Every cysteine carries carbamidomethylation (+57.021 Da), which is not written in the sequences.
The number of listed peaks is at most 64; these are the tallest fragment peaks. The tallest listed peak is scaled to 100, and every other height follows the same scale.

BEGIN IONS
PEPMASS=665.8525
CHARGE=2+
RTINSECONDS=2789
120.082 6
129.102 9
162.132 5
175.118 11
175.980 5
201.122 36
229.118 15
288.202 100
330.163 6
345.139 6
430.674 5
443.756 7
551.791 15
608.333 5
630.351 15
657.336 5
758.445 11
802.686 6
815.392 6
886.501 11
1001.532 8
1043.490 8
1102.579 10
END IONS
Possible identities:
- DITDQKQVDIR [confident, 99%]
PTMs: none; Calculated mass: 1329.6888 Da; Intensity explained: 87%; Bonds covered: 8 of 10; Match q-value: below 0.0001; Protein match: HTH cro/C1-type domain-containing protein (BATR1942_06255, A0ABM5LWZ9); Position in protein: 254-264; Organism: Bacillus atrophaeus; Observed mass: 1329.690 Da
Marked peaks:
ion	m/z
y(2)	288.202
a(2)	201.122
y(9)²⁺	551.791
y(5)	630.351
b(2)	229.118
y(6)	758.445
y(7)	886.501
y(1)	175.118
y(9)	1102.579
b(9)	1043.490
y(8)	1001.532
y(7)²⁺	443.756
internal TDQ	345.139
b(3)	330.163
y(10)²⁺	608.333
prec-NH3²⁺	657.336

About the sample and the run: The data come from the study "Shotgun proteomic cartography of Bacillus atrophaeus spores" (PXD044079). Sample origin: Bacillus atrophaeus ATCC 9372. Shotgun proteomics was used to catalogue the proteome of Bacillus atrophaeus spores, a biological indicator used to test decontamination procedures. Four spore protein samples were analysed. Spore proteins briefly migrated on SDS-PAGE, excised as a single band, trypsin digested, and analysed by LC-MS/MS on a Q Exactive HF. Recorded for this sample: strain: ATCC 9372; material: spores; extract: SDS-PAGE single band, trypsin digest. Digestion: trypsin. The mass spectrometer used for acquisition was Q Exactive HF.